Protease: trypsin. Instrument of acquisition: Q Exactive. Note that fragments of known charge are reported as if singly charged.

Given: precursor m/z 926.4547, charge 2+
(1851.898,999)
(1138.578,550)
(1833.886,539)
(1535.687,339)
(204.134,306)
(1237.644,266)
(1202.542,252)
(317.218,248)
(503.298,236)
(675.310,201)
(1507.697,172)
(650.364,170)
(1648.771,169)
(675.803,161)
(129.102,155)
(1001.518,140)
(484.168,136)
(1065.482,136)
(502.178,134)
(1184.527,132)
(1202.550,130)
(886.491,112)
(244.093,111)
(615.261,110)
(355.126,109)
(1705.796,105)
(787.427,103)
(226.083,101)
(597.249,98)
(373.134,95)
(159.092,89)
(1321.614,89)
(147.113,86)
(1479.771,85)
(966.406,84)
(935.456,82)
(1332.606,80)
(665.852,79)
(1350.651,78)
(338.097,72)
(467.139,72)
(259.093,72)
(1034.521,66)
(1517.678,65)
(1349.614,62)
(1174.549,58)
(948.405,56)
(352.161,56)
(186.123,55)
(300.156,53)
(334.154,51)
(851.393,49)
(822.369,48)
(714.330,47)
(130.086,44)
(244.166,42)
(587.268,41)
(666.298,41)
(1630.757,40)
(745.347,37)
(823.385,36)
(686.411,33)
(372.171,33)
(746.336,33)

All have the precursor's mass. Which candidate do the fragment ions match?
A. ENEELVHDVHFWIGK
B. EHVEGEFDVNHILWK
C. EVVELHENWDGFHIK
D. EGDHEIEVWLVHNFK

It is A, ENEELVHDVHFWIGK. Count of matched b and y ions: 25 for A, 2 for B, 2 for C and 2 for D.

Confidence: confident, 99%
Fragment ions:
- 147.113: y1
- 204.134: y2
- 317.218: y3
- 503.298: y4
- 650.364: y5
- 787.427: y6
- 886.491: y7
- 1001.518: y8
- 1138.578: y9
- 1237.644: y10
- 1479.771: y12
- 244.093: b2
- 373.134: b3
- 502.178: b4
- 615.261: b5
- 714.330: b6
- 851.393: b7
- 966.406: b8
- 1065.482: b9
- 1202.542: b10
- 1349.614: b11
- 675.310: b11++
- 1535.687: b12
- 1648.771: b13
- 1705.796: b14
- 129.102: y1-H2O
- 130.086: y1-NH3
- 186.123: y2-H2O
- 226.083: b2-H2O
- 355.126: b3-H2O
- 484.168: b4-H2O
- 597.249: b5-H2O
- 948.405: b8-H2O
- 1184.527: b10-H2O
- 666.298: b11-H2O++
- 1517.678: b12-H2O
- 1630.757: b13-H2O
- 587.268: a5
- 1174.549: a10
- 1321.614: a11
- 1507.697: a12
- 1851.898: precursor
- 259.093: internal EE
- 334.154: internal FW
- 352.161: internal VHD
- 159.092: immonium W